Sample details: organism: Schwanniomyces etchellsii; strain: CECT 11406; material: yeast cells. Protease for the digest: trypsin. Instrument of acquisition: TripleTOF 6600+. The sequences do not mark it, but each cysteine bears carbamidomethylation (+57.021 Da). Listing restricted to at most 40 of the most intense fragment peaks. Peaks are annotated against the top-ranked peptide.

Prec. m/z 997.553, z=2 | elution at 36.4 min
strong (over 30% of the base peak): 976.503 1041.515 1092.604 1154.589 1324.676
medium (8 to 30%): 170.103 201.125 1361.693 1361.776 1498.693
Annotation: y10 at 1041.52, y11 +L at 1154.59, y13 +GL at 1324.68, int VT at 201.13
Possible peptides: {"VIGVTSIGLLGSSLSFQGMK": 0.60}